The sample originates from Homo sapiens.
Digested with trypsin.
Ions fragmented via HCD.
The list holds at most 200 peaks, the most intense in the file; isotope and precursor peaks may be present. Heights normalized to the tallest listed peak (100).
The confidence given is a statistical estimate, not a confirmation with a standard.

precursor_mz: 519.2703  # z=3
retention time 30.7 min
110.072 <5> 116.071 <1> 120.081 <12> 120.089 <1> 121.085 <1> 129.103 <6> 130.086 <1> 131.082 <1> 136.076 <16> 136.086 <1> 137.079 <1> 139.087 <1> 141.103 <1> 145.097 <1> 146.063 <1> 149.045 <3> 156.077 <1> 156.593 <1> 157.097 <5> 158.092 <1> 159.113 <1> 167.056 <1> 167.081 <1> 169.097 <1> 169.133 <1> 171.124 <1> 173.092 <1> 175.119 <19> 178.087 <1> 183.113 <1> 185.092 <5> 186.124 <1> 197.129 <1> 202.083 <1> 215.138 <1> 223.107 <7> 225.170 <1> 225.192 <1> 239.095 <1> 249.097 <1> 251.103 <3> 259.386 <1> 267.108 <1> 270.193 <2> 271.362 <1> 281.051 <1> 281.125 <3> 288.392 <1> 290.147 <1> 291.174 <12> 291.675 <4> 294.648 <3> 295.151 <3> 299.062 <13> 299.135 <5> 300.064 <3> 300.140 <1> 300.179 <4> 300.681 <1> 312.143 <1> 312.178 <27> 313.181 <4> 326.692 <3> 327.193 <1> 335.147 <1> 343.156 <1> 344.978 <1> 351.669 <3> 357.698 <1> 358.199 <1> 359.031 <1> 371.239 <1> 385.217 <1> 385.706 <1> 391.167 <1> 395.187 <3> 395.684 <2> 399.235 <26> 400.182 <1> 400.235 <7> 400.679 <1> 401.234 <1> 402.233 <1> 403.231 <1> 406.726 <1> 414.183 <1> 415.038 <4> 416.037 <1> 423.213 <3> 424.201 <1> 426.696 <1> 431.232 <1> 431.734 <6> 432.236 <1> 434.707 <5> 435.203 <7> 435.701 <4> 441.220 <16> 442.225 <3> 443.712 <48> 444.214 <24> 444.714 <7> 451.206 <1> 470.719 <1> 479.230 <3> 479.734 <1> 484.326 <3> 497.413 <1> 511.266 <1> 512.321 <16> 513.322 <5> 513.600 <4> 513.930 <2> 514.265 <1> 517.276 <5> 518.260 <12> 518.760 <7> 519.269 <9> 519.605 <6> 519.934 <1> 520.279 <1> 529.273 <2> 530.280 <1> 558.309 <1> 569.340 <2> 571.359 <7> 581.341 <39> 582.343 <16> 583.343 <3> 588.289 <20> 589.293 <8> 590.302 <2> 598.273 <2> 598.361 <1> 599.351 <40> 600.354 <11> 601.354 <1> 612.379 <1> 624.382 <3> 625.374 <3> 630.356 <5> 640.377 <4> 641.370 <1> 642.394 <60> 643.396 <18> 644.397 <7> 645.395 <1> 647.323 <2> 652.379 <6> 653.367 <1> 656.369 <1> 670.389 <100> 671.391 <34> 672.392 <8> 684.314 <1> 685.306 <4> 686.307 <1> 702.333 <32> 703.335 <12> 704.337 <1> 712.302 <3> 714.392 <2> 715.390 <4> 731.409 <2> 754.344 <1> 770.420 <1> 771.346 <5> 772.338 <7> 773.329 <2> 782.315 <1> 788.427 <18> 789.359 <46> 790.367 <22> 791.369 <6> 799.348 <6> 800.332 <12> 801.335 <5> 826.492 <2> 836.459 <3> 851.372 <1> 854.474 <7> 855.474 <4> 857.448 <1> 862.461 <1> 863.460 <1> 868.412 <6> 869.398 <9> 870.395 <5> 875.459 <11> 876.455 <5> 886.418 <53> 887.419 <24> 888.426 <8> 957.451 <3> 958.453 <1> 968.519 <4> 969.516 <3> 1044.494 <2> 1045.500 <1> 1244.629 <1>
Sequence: [Acetyl]-KIEISGPSNFEHR
Match confidence: 90%
Also possible: none
Mass error: +6.4 ppm
Matched intensity: 42%
Protein match: Serine/threonine-protein kinase PAK 5 (PAK5, Q9P286)
Protein's organism: Homo sapiens
Observed mass: 1554.789 Da
Residues the ladder does not order: K1-G6
Matched peaks: 175.12 is y_1 +R, 312.18 is y_2 +H, 156.59 is y_2²⁺, 441.22 is y_3 +E, 588.29 is y_4 +F, 294.65 is y_4²⁺, 702.33 is y_5 +N, 351.67 is y_5²⁺, 789.36 is y_6 +S, 395.19 is y_6²⁺, 886.42 is y_7 +P, 443.71 is y_7²⁺, 1244.63 is b_11, 158.09 is y_1-NH3, 295.15 is y_2-NH3, 423.21 is y_3-H2O, 684.31 is y_5-H2O, 685.31 is y_5-NH3, 343.16 is y_5-NH3²⁺, 771.35 is y_6-H2O, 772.34 is y_6-NH3, 868.41 is y_7-H2O, 869.40 is y_7-NH3, 434.71 is y_7-H2O²⁺, 435.20 is y_7-NH3²⁺, 326.69 is b_6-H2O²⁺, 836.46 is b_8-H2O, 519.27 is precursor³⁺, 157.10 is int PS-CO, 167.08 is int PS-H2O, 185.09 is int PS, 202.08 is int SN, 249.10 is int EH-H2O, 267.11 is int EH, 281.13 is int PSN-H2O, 299.14 is int PSN, 712.30 is int PSNFEH, 110.07 is Imm-H, 120.08 is Imm-F, 121.09 is Imm-F iso1, 300.14 is int PSN iso1, 313.18 is y_2 iso1, 327.19 is b_6-H2O²⁺ iso1, 435.70 is y_7-NH3²⁺ iso1, 442.23 is y_3 iso1, 444.21 is y_7²⁺ iso1, 444.71 is y_7²⁺ iso2, 519.61 is precursor³⁺ iso1, 589.29 is y_4 iso1, 590.30 is y_4 iso2, 686.31 is y_5-NH3 iso1, 703.34 is y_5 iso1, 704.34 is y_5 iso2, 790.37 is y_6 iso1, 791.37 is y_6 iso2, 870.40 is y_7-NH3 iso1, 887.42 is y_7 iso1, 888.43 is y_7 iso2